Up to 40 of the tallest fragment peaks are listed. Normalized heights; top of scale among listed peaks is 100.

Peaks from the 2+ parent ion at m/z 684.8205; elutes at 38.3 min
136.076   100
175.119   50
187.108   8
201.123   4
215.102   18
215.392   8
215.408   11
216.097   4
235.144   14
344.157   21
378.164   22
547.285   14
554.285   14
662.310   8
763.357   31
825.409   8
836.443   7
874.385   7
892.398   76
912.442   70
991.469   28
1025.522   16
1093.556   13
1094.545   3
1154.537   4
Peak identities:
  175.12 y1
  547.29 y5
  662.31 y6
  763.36 y7
  892.40 y8
  991.47 y9
  1154.54 y10
  215.10 b2
  378.16 b3
  344.16 y3-NH3
  874.39 y8-H2O
  187.11 a2
  136.08 Y immonium
Matches:
- VDYVETDVSGER - confident
Molecular formula: C57H89N15O24; Precursor error: +4.4 ppm; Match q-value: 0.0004; Measured neutral mass: 1367.626 Da

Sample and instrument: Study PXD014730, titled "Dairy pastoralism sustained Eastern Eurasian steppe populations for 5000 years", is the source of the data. Ancient dental calculus from individuals at archaeological sites in the Eastern Eurasian steppe was analysed by shotgun proteomics to detect dietary milk proteins. The aim was to date the onset of ruminant and horse dairying across about 5000 years. Sample details: organism: Homo sapiens (ancient); material: dental calculus; extract: demineralized, SP3 protein extraction. Enzymatic digestion was performed using trypsin. MS instrument: Q Exactive.